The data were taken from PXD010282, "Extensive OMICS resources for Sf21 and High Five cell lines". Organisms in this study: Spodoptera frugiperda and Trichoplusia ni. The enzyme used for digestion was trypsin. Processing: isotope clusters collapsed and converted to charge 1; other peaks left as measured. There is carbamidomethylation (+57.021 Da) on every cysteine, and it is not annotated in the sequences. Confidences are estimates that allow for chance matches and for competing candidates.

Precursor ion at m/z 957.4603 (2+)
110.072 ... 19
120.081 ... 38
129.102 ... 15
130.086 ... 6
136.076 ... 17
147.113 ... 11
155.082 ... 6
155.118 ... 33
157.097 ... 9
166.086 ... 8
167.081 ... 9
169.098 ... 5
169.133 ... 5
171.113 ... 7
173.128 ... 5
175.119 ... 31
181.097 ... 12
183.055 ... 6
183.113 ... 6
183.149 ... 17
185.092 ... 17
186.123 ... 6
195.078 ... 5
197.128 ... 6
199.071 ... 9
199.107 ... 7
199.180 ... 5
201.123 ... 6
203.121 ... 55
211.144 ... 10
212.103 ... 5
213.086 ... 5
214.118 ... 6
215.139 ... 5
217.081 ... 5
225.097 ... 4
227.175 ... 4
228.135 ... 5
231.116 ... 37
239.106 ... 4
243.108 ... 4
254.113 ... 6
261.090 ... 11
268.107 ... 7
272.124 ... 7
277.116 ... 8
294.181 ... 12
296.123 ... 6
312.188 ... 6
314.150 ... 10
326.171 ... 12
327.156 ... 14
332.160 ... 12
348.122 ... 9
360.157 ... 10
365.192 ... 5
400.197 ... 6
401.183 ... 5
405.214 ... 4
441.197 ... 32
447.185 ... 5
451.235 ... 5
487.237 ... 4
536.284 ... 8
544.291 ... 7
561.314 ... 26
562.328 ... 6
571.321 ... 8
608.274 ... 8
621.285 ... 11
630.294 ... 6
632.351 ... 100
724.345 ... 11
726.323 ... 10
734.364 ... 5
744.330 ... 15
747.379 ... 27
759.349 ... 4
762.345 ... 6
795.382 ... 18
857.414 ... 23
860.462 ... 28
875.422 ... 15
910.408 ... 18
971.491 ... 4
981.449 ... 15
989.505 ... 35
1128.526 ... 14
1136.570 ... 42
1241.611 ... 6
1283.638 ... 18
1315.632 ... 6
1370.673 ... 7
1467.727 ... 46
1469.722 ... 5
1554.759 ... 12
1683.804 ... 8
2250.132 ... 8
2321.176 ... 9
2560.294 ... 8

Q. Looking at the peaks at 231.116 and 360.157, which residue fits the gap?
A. Gap of 129.041 observed, consistent with residue mass 129.043 for glutamate (E).

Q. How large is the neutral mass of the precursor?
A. 1912.906 Da, calculated as (m/z − 1.00728) × 2.

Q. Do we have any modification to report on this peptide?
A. Yes, it carries oxidation to kynurenine on W15.

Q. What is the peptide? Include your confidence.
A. VMESPSFFELDAPVW(+3.99)R
How sure: 0.90

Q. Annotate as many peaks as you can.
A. 632.351 (y5) | 203.121 (a2) | 1467.727 (y12) | 1136.570 (y9) | 120.081 (imm(F)) | 231.116 (b2) | 989.505 (y8) | 175.119 (y1) | 860.462 (y7) | 747.379 (y6) | 561.314 (y4) | 1283.638 (y10) | 185.092 (internal-SP) | 1554.759 (y13) | 332.160 (a3) | 261.090 (internal-ME) | 360.157 (b3) | 157.097 (internal-SP-CO) | 348.122 (internal-MES) | 167.081 (internal-SP-H2O) | 199.071 (internal-ES-H2O) | 1683.804 (y14) | 277.116 (internal-FE) | 608.274 (internal-PSFFE) | 1370.673 (y11) | 272.124 (internal-SPS) | 544.291 (y4-NH3) | 254.113 (internal-SPS-H2O) | 197.128 (internal-PV) | 734.364 (y12^2) | 217.081 (internal-ES) | 169.098 (internal-AP) | 365.192 (y2) | 169.133 (internal-PV-CO) | 971.491 (y8-H2O)

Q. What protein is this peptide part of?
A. Pyruvate dehydrogenase E1 component subunit beta (LOC118269912, A0A9R0D5X8, Spodoptera frugiperda), residues 310 to 325.

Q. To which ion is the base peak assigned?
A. Identity of m/z 632.351: y5 - the last 5 residues (APVWR), charge 1+.

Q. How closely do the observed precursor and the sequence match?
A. By calculation the m/z is 957.4587, which means an error of +1.6 ppm.

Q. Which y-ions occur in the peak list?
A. y1, y2, y4, y5, y6, y7, y8, y9, y10, y11, y12, y13 and y14.